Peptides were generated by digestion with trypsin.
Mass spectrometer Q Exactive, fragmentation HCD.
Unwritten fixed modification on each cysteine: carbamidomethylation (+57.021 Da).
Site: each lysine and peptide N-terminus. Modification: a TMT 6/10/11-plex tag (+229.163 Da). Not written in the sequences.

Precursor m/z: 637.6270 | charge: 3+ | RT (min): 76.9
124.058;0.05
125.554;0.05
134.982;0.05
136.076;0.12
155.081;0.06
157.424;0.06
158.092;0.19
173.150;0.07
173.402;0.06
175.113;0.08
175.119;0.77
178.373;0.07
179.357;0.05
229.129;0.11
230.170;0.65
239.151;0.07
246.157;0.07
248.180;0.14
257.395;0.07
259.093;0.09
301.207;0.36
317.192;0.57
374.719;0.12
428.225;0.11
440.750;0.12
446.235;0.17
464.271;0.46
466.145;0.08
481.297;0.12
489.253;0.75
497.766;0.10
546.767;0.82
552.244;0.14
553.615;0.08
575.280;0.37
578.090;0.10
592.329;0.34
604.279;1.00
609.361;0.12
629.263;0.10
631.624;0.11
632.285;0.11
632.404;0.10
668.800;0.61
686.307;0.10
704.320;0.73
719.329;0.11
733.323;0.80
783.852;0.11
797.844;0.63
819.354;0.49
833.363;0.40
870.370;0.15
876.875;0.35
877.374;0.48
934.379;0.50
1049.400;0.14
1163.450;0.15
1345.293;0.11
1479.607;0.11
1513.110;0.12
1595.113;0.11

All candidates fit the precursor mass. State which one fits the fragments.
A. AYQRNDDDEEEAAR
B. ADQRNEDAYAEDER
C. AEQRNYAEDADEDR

A

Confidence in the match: almost certain
Peak annotations:
- 604.279: b8++
- 546.767: b7++
- 733.323: b10++
- 175.119: y1+
- 489.253: b6++
- 704.320: y6+
- 230.170: whole tag
- 797.844: b11++
- 668.800: b9++
- 317.192: y3+
- 934.379: y8+
- 819.354: y7+
- 464.271: b2+
- 833.363: b12++
- 575.280: y5+
- 301.207: b1+
- 592.329: b3+
- 158.092: y1-NH3+
- 446.235: y4+
- 1163.450: y10+
- 1049.400: y9+
- 374.719: b4++
- 136.076: imm(Y)
- 229.129: y2-NH3+
- 631.624: precursor-H2O+++
- 428.225: y4-H2O+
- 686.307: y6-H2O+
- 259.093: internal-EE
- 246.157: y2+